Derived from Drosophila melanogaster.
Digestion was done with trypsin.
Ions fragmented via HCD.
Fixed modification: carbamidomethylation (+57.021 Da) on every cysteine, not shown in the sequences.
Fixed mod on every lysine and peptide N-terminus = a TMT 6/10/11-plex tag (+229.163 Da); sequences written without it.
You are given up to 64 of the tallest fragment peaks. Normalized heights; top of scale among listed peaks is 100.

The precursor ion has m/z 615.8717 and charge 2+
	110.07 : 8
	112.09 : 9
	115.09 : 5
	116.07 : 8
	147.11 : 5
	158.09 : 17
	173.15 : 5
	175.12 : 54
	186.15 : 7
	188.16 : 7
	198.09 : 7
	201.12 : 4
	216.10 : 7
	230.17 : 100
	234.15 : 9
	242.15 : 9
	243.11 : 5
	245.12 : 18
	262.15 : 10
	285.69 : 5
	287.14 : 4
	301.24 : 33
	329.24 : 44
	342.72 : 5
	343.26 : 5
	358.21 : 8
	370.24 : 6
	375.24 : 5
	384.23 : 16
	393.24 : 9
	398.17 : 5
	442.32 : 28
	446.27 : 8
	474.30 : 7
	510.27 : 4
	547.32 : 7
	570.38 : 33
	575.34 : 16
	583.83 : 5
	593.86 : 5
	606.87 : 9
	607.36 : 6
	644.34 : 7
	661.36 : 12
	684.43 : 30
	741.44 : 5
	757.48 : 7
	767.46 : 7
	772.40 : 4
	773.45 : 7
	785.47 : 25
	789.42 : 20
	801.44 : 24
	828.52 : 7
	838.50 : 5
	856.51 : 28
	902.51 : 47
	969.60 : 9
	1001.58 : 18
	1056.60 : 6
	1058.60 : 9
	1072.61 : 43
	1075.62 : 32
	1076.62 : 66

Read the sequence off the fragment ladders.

Precursor m/z 615.8717, charge 2+, neutral mass 1229.729 Da.

y series, C-terminal residue first, counted from water plus a proton (19.018):
y1 175.12: +156.10 = R
y2 262.15: +87.03 = S
y3 375.24: +113.09 = L/I
y4 446.27: +71.03 = A
y5 547.32: +101.05 = T
y6 661.36: +114.04 = N
y7 789.42: +128.06 = Q
y8 902.51: +113.09 = L/I
Going from the last y ion to the whole peptide (MH+): 328.23 = V with the terminal +229.16

b ions: N-terminus first, starting mass one proton (1.007):
b1 329.24: +328.23 = V with the terminal +229.16
b2 442.32: +113.08 = L/I
b3 570.38: +128.06 = Q
b4 684.43: +114.05 = N
b5 785.47: +101.04 = T
b6 856.51: +71.04 = A
b7 969.60: +113.09 = L/I
Remaining mass between the last b ion and MH+ - H2O: 243.13 = possibly R + S (order not shown)

The peptide VLQNTALSR is the match, with a theoretical mass of 1229.729 Da. Caveat: nothing in these steps tells L from I.

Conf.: very strong
Peaks accounted for: cleaved tag at 230.17, y1 at 175.12, y8 at 902.51, b1 at 329.24, a1 at 301.24, b3 at 570.38, b4 at 684.43, b2 at 442.32, b6 at 856.51, b5 at 785.47, y7 at 789.42, y2-NH3 at 245.12, y1-NH3 at 158.09, y6 at 661.36, y2 at 262.15, b7 at 969.60, int. LQ at 242.15, precursor-H2O²⁺ at 606.87, immonium R-NH3 at 112.09, y4 at 446.27, y3-NH3 at 358.21, y5 at 547.32, b5-H2O at 767.46, int. NT at 216.10, int. NT-H2O at 198.09, a5 at 757.48, y6-NH3 at 644.34, a6 at 828.52, precursor-NH3²⁺ at 607.36, b6-H2O at 838.50, int. QN at 243.11, y3 at 375.24, int. NTA at 287.14, int. LS at 201.12, y7-NH3 at 772.40